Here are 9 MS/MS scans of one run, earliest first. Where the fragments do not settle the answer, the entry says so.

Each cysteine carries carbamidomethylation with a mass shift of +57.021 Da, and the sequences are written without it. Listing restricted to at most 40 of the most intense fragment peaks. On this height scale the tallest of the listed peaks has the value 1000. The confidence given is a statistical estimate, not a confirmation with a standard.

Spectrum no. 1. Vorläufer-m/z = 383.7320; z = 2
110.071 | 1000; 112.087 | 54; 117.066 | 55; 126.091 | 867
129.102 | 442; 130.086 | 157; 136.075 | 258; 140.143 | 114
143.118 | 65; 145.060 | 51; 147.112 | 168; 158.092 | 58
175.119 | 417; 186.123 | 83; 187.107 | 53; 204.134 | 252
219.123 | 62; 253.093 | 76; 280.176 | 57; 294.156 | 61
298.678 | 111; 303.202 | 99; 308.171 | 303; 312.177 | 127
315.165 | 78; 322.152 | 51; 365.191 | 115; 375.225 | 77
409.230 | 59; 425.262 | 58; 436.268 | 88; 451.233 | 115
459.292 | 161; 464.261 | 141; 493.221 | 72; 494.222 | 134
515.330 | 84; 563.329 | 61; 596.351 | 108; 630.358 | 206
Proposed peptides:
1) K[Acetyl]HGVVGK, almost certain, 99%
Cleavages seen: 6 of 6
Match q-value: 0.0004
Taxon: Streptomyces coelicolor
Stretches of unproven order: none
Fragment ions:
| m/z | ion |
|---|---|
| 110.071 | immonium H |
| 126.091 | immonium K(ac)-NH3 |
| 129.102 | y1-H2O |
| 130.086 | y1-NH3 |
| 143.118 | a1 |
| 147.112 | y1 |
| 186.123 | y2-H2O |
| 187.107 | y2-NH3 |
| 204.134 | y2 |
| 280.176 | a2 |
| 294.156 | internal HGV |
| 298.678 | y6^2+ |
| 303.202 | y3 |
| 308.171 | b2 |
| 365.191 | b3 |
| 436.268 | a4 |
| 459.292 | y5 |
| 464.261 | b4 |
| 563.329 | b5 |
| 596.351 | y6 |

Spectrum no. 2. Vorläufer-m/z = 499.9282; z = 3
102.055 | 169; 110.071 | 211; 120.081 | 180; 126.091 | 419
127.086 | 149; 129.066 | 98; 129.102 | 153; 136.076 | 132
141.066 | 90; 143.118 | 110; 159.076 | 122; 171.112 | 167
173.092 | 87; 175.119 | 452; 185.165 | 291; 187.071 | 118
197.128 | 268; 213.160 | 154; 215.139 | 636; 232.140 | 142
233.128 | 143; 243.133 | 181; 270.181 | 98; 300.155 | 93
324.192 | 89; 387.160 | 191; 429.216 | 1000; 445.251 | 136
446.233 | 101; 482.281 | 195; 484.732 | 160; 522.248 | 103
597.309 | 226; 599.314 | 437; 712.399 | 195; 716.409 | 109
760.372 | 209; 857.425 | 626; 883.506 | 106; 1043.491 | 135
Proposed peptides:
1) EIVLGEPYDK[Acetyl]HR, almost certain, 99%
Cleavages seen: 7 of 11
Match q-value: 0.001
Taxon: Streptomyces coelicolor
Stretches of unproven order: E1-I2, V3-L4, G5-E6, K10-H11
Fragment ions:
| m/z | ion |
|---|---|
| 102.055 | a1 |
| 110.071 | immonium H |
| 126.091 | immonium K(ac)-NH3 |
| 136.076 | immonium Y |
| 143.118 | immonium K(ac) |
| 159.076 | internal GE-CO |
| 171.112 | internal LG |
| 175.119 | y1 |
| 185.165 | internal IV-CO |
| 187.071 | internal GE |
| 213.160 | internal IV |
| 215.139 | a2 |
| 243.133 | b2 |
| 270.181 | internal VLG |
| 300.155 | internal LGE |
| 324.192 | b3-H2O |
| 429.216 | y6^2+ |
| 482.281 | y3 |
| 484.732 | y7-H2O^2+ |
| 522.248 | y8^2+ |
| 597.309 | y4 |
| 760.372 | y5 |
| 857.425 | y6 |
| 1043.491 | y8 |

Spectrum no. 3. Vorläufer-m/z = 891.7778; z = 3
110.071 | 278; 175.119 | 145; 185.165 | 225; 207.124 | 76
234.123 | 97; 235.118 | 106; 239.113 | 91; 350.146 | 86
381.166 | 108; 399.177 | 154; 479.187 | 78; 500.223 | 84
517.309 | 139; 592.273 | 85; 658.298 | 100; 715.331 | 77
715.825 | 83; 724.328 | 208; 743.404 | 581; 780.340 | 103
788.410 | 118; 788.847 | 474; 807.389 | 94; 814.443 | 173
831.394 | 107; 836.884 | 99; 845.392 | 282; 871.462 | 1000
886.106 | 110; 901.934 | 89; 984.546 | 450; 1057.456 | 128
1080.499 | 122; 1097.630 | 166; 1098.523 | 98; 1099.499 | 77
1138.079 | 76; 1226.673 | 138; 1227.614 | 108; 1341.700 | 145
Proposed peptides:
1) NFHTHK[Acetyl]GSFPHDELIGAPEGSVVR, almost certain, 99%
Cleavages seen: 13 of 23
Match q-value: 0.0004
Taxon: Streptomyces coelicolor
Stretches of unproven order: N1-H3, H5-K6, G7-F9, P10-H11, P18-E19, G20-V23
Fragment ions:
| m/z | ion |
|---|---|
| 110.071 | immonium H |
| 175.119 | y1 |
| 207.124 | internal PH-CO |
| 234.123 | a2 |
| 235.118 | internal PH |
| 239.113 | internal HT |
| 350.146 | internal PHD |
| 381.166 | b3-H2O |
| 399.177 | b3 |
| 479.187 | internal PHDE |
| 500.223 | b4 |
| 517.309 | y5 |
| 592.273 | internal PHDEL |
| 658.298 | b11-NH3^2+ |
| 724.328 | b12^2+ |
| 743.404 | y7 |
| 780.340 | b13-NH3^2+ |
| 788.410 | y15^2+ |
| 788.847 | b13^2+ |
| 807.389 | b6 |
| 814.443 | y8 |
| 836.884 | b14-NH3^2+ |
| 845.392 | b14^2+ |
| 871.462 | y9 |
| 886.106 | precursor-NH3^3+ |
| 901.934 | b15^2+ |
| 984.546 | y10 |
| 1080.499 | b9-H2O |
| 1097.630 | y11 |
| 1138.079 | y21^2+ |
| 1226.673 | y12 |
| 1341.700 | y13 |

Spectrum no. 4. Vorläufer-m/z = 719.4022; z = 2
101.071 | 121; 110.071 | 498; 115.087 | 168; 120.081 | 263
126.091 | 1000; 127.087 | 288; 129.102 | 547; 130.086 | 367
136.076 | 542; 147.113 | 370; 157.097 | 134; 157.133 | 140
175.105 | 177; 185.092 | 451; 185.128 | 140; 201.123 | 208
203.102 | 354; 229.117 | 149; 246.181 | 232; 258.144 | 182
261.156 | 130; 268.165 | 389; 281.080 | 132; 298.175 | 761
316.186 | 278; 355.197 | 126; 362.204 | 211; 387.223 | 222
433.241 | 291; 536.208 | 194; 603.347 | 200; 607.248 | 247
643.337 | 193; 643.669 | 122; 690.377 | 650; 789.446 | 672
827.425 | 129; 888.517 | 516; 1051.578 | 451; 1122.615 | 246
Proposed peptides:
1) TTLAYVVSK[Acetyl]ATNK, almost certain, 99%
Cleavages seen: 11 of 12
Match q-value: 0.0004
Taxon: Streptomyces coelicolor
Stretches of unproven order: none
Fragment ions:
| m/z | ion |
|---|---|
| 126.091 | immonium K(ac)-NH3 |
| 129.102 | y1-H2O |
| 130.086 | y1-NH3 |
| 136.076 | immonium Y |
| 147.113 | y1 |
| 157.133 | internal LA-CO |
| 175.105 | a2 |
| 185.092 | b2-H2O |
| 185.128 | internal LA |
| 203.102 | b2 |
| 258.144 | internal SK[Acetyl] |
| 261.156 | y2 |
| 298.175 | b3-H2O |
| 316.186 | b3 |
| 362.204 | y3 |
| 387.223 | b4 |
| 433.241 | y4 |
| 603.347 | y5 |
| 690.377 | y6 |
| 789.446 | y7 |
| 888.517 | y8 |
| 1051.578 | y9 |
| 1122.615 | y10 |

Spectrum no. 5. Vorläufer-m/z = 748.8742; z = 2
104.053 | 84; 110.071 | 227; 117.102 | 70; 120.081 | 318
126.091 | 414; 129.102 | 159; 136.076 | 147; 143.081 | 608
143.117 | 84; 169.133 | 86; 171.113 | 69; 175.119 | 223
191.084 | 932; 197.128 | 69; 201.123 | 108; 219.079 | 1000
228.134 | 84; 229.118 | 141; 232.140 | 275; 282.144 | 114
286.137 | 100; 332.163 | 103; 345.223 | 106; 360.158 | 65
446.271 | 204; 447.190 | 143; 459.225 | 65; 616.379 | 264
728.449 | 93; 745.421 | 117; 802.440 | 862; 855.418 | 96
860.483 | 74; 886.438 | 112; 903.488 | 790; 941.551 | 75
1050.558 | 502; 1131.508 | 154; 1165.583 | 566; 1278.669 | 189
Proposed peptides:
1) SMLDFTGEK[Acetyl]TIGR, almost certain, 99%
Cleavages seen: 11 of 12
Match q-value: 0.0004
Taxon: Streptomyces coelicolor
Stretches of unproven order: S1-M2
Fragment ions:
| m/z | ion |
|---|---|
| 104.053 | immonium M |
| 120.081 | immonium F |
| 126.091 | immonium K(ac)-NH3 |
| 143.117 | immonium K(ac) |
| 171.113 | internal IG |
| 175.119 | y1 |
| 191.084 | a2 |
| 201.123 | internal LD-CO |
| 219.079 | b2 |
| 229.118 | internal LD |
| 232.140 | y2 |
| 332.163 | b3 |
| 345.223 | y3 |
| 360.158 | internal MLD |
| 446.271 | y4 |
| 447.190 | b4 |
| 616.379 | y5 |
| 745.421 | y6 |
| 802.440 | y7 |
| 903.488 | y8 |
| 1050.558 | y9 |
| 1165.583 | y10 |
| 1278.669 | y11 |

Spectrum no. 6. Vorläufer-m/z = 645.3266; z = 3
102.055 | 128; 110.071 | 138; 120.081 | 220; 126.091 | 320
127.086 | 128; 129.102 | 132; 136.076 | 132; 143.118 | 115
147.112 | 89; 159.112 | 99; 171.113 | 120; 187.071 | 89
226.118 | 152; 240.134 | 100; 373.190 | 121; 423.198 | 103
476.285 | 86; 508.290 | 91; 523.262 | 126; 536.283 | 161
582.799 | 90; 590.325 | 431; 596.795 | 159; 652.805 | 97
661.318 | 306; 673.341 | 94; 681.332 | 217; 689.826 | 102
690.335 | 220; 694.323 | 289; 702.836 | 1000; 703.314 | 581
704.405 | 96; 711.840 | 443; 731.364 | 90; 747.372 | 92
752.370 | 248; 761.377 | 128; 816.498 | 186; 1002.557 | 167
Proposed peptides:
1) AMK[Acetyl]SATDNAGELINTLSR, highly likely, 90%
Cleavages seen: 5 of 17
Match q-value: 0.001
Taxon: Streptomyces coelicolor
Stretches of unproven order: A1-K3, S4-A9, G10-E11, T15-R18
Fragment ions:
| m/z | ion |
|---|---|
| 102.055 | immonium E |
| 126.091 | immonium K(ac)-NH3 |
| 143.118 | immonium K(ac) |
| 373.190 | b3 |
| 476.285 | y4 |
| 590.325 | y5 |
| 816.498 | y7 |
| 1002.557 | y9 |

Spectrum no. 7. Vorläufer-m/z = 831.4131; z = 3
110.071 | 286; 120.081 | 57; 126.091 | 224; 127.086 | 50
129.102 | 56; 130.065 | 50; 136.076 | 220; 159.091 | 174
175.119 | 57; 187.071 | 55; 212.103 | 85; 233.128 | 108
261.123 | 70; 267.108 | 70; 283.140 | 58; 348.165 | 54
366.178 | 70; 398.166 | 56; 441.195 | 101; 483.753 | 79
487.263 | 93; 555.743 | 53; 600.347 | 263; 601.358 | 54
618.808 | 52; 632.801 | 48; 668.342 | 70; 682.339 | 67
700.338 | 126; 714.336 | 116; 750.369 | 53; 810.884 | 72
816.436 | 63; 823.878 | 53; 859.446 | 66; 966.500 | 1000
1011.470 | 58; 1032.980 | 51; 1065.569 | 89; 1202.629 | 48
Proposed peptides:
1) YPNADLDALM[Oxidation]K[Acetyl]HVPGPDLPTGGR, highly likely, 90%
Cleavages seen: 7 of 22
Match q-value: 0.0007
Taxon: Streptomyces coelicolor
Stretches of unproven order: Y1-P2, N3-K11, P14-D17, P19-G22
Fragment ions:
| m/z | ion |
|---|---|
| 110.071 | immonium H |
| 126.091 | immonium K(ac)-NH3 |
| 136.076 | immonium Y |
| 175.119 | y1 |
| 187.071 | internal AD |
| 212.103 | internal PN |
| 233.128 | a2 |
| 261.123 | b2 |
| 283.140 | internal PNA |
| 398.166 | internal PNAD |
| 483.753 | y10^2+ |
| 487.263 | y5 |
| 600.347 | y6 |
| 714.336 | b12^2+ |
| 966.500 | y10 |
| 1065.569 | y11 |
| 1202.629 | y12 |

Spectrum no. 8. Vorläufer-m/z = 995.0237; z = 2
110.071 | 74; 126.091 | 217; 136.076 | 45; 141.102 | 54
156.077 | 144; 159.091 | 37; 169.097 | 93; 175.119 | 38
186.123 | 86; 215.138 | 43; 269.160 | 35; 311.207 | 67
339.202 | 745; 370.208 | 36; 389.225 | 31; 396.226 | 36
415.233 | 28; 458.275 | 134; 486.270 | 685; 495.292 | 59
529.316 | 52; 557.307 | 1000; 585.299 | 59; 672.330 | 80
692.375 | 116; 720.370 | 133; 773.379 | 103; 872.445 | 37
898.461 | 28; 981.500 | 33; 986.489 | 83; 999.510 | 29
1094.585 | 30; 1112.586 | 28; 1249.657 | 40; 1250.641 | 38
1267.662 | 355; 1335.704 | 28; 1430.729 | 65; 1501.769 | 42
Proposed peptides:
1) DPK[Acetyl]TAVSDLVAAGEHPALR, about even, 45%
2) LGMDSLMAVELRNRVER, less likely, 10%
Fragment ions (best match):
| m/z | ion |
|---|---|
| 110.071 | immonium H |
| 126.091 | immonium K(ac)-NH3 |
| 175.119 | y1 |
| 1249.657 | b13-H2O |
| 1250.641 | b13-NH3 |
| 1267.662 | b13 |
| 1335.704 | y13 |

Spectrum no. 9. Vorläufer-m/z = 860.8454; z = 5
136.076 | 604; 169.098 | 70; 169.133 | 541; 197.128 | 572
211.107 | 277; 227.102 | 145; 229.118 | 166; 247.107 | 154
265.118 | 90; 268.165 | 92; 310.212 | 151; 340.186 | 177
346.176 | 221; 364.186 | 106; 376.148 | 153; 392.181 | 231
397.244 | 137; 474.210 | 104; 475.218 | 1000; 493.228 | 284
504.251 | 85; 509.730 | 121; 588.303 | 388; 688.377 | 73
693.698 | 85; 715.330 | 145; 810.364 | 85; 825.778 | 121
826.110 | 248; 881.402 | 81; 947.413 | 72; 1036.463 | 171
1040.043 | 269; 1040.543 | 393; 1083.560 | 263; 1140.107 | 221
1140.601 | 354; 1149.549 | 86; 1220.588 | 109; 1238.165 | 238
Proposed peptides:
1) [Acetyl]-SVYTLPELPYDYSALAPVISPEIIELHHDK[Acetyl]HHAAYVK, about even, 55%
Fragment ions:
| m/z | ion |
|---|---|
| 136.076 | immonium Y |
| 169.098 | internal AP |
| 169.133 | internal PV-CO |
| 197.128 | internal PV |
| 211.107 | b2-H2O |
| 227.102 | internal PE |
| 229.118 | b2 |
| 247.107 | internal YT-H2O |
| 265.118 | internal YT |
| 268.165 | internal APV |
| 310.212 | internal PVI |
| 340.186 | internal LPE |
| 364.186 | a3 |
| 376.148 | internal PYD |
| 392.181 | b3 |
| 397.244 | internal PVIS |
| 475.218 | b4-H2O |
| 493.228 | b4 |
| 588.303 | b5-H2O |
| 688.377 | y6 |
| 693.698 | y17^3+ |
| 715.330 | internal PELPYD |
| 825.778 | y21^3+ |
| 826.110 | y21^3+ iso1 |
| 1040.043 | y17^2+ |
| 1040.543 | y17^2+ iso1 |
| 1083.560 | y18^2+ |
| 1140.107 | y19^2+ |
| 1140.601 | y19^2+ iso1 |
| 1238.165 | y21^2+ |

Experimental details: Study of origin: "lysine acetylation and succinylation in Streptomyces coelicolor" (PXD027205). Biological source: Streptomyces coelicolor. The study maps lysine acetylation and succinylation in Streptomyces coelicolor and tests how deleting the sirtuin-type deacylases CobB1 and CobB2 changes them. Wild type was profiled for the acetylome, and wild type, ∆SccobB1 and ∆SccobB2 were quantified in three biological replicates after antibody enrichment of acetylated or succinylated peptides. Sample details: strain: M145; material: mycelium cells; medium: TSB with 50 mM glucose; time: log phase, 2 days. Cleavage enzyme: trypsin. The instrument was Q Exactive HF-X, and the fragmentation method was HCD.